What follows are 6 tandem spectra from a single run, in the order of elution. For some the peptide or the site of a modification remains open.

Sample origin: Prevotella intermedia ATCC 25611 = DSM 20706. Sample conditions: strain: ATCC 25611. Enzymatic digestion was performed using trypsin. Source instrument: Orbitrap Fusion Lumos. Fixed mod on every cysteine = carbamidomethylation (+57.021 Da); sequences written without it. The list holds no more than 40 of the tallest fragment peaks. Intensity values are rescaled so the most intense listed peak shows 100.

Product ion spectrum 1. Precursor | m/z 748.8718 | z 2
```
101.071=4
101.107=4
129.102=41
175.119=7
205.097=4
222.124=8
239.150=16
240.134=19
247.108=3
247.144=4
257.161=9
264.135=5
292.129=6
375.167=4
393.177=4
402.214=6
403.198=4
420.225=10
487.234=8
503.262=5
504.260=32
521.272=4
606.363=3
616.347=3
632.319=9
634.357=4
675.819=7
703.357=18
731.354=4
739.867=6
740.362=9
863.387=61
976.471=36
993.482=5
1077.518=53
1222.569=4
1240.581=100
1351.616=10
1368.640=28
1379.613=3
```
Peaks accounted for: y1 175.119, y4 504.260, y5 632.319, y6 703.357, y7 863.387, y8 976.471, y9 1077.518, y10 1240.581, y11 1368.640, b2 257.161, b3 420.225, b4 521.272, b5 634.357, b8 993.482, y4-NH3 487.234, y10-H2O 1222.569, y11-NH3 1351.616, y11-H2O++ 675.819, b2-H2O 239.150, b2-NH3 240.134, b3-H2O 402.214, b3-NH3 403.198, b4-H2O 503.262, b5-H2O 616.347, a1 101.107, a5 606.363, p-H2O++ 739.867, p-NH3++ 740.362, int(QY-CO) 264.135, int(QY) 292.129, int(TIC) 375.167, int(QYT) 393.177, imm(Q) 101.071
Possible identities: {"KQYTICAQPMTR": 0.99}
Mods: only the fixed ones | Elemental formula: C63H105N19O19S2 | Calculated monoisotopic mass: 1495.7276 Da | Bonds covered: 9 of 11 | Observed mass: 1495.729 Da | Residues the ladder does not order: P9-T11

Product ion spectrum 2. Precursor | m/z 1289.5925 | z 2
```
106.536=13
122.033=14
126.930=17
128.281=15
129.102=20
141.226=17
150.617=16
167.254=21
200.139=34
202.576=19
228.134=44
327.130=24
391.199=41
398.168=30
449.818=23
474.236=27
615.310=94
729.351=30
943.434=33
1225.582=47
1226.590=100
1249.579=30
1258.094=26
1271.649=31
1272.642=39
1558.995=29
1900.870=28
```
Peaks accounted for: y6 615.310, y7 729.351, b2 228.134, b3 391.199, y1-H2O 129.102, b4-CH4SO 474.236, a2 200.139, int(PND) 327.130, int(PNDA) 398.168
Possible identities: {"NIYM[Oxidation]VQFHNENKEWNPNDAAK": 0.60}
Observed mass: 2577.170 Da

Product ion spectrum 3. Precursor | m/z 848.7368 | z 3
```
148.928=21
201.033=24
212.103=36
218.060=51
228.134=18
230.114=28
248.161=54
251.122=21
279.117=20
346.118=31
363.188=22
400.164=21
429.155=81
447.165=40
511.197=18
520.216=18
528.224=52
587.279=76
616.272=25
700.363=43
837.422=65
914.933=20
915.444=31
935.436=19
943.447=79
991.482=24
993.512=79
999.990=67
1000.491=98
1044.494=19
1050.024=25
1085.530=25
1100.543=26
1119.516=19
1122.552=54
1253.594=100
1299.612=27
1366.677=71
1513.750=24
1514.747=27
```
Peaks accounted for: y2 248.161, y3 363.188, y5 587.279, y6 700.363, y7 837.422, y9 993.512, y10 1122.552, y11 1253.594, y12 1366.677, y13 1513.750, y16++ 914.933, y17++ 943.447, y18++ 999.990, b2 218.060, b3 346.118, b4 447.165, y18-NH3++ 991.482, b4-H2O 429.155, b5-H2O 528.224, int(QT-H2O) 212.103, int(QT) 230.114, y18++ 13C 1000.491, y13 13C 1514.747
Possible identities: {"GCQTVIGSNNFLMEGVHISHDTK": 0.99}
Mods: only the fixed ones | Elemental formula: C107H170N32O36S2 | Calculated monoisotopic mass: 2543.1897 Da | Bonds covered: 16 of 22 | Observed mass: 2543.189 Da | Residues the ladder does not order: G1-C2, S8-N10, G15-V16, S19-H20, T22-K23

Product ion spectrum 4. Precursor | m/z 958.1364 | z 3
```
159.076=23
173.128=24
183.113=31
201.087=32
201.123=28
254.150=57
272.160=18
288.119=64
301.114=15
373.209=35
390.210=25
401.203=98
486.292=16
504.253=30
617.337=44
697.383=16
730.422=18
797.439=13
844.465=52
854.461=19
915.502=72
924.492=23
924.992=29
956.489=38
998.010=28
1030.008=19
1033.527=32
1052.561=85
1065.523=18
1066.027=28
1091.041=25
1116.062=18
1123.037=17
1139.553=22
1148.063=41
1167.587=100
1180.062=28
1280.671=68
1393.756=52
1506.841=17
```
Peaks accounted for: y4 390.210, y5 504.253, y6 617.337, y7 730.422, y8 844.465, y9 915.502, y10 1052.561, y11 1167.587, y12 1280.671, y13 1393.756, y13++ 697.383, y14 1506.841, y15++ 797.439, y16++ 854.461, y18++ 956.489, y19++ 1030.008, y20++ 1065.523, y21++ 1123.037, y22++ 1180.062, b2 201.123, b3 272.160, b4 401.203, y18-CH4SO++ 924.492, y19-CH4SO++ 998.010, y20-CH4SO++ 1033.527, y21-CH4SO++ 1091.041, y22-CH4SO++ 1148.063, b2-H2O 183.113, b3-H2O 254.150, a2 173.128, a4 373.209, int(SA) 159.076, int(AE) 201.087, int(SAE) 288.119, int(NDA) 301.114, y18-CH4SO++ 13C 924.992, y20++ 13C 1066.027
Possible identities: {"ISAEINDAM[Oxidation]GM[Oxidation]NSLLIDHANILNSAGR": 0.99}
Mods: oxidation on M9 and oxidation on M11 | Elemental formula: C118H198N36O43S2 | Calculated monoisotopic mass: 2871.3855 Da | Bonds covered: 21 of 26 | Observed mass: 2871.387 Da | Residues the ladder does not order: I1-S2, G10-M11, S24-R27

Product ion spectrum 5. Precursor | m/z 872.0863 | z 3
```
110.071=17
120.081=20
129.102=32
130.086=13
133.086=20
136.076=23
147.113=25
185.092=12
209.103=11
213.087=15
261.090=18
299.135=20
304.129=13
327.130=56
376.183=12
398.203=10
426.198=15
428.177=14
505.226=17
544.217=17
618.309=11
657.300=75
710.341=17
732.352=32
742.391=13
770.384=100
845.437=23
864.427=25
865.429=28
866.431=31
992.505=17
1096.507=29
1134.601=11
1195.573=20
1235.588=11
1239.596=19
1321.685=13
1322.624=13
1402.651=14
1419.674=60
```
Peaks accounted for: y1 147.113, y3 376.183, y4 505.226, y5 618.309, y6 732.352, y7 845.437, y8 992.505, y10 1235.588, y11 1322.624, y12 1419.674, y12++ 710.341, b2 209.103, b5 544.217, b6 657.300, b7 770.384, b10 1096.507, b11 1195.573, y1-H2O 129.102, y1-NH3 130.086, y12-NH3 1402.651, a7 742.391, int(PS) 185.092, int(PD) 213.087, int(PSN) 299.135, int(PDN) 327.130, int(NVPS) 398.203, int(PDNV) 426.198, int(PSNE) 428.177, imm(H) 110.071, imm(F) 120.081, imm(Y) 136.076
Possible identities: {"AHGDYILPDNVPSNEFLNLENDK": 0.99}
Mods: none | Elemental formula: C115H172N30O40 | Calculated monoisotopic mass: 2613.2347 Da | Bonds covered: 15 of 22 | Observed mass: 2613.237 Da | Residues the ladder does not order: A1-H2, G3-Y5, P8-N10, N14-E15, N21-D22

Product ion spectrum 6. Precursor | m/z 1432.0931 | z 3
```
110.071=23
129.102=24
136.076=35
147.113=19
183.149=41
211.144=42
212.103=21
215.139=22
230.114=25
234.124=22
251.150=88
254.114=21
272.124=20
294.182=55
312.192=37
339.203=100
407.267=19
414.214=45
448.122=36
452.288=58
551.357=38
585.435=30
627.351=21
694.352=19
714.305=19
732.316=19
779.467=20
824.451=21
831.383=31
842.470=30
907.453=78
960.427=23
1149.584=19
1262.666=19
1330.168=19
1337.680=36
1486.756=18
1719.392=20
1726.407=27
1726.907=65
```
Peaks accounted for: y1 147.113, y25++ 1337.680, y32++ 1726.907, b8 842.470, y1-H2O 129.102, b3-H2O 272.124, b8-H2O 824.451, imm(H) 110.071, imm(Y) 136.076
Possible identities: {"STTQPLTLPLQLVVEPVAGTTM[Oxidation]SELVVSHIELPSYTEIGK": 0.60}
Observed mass: 4293.257 Da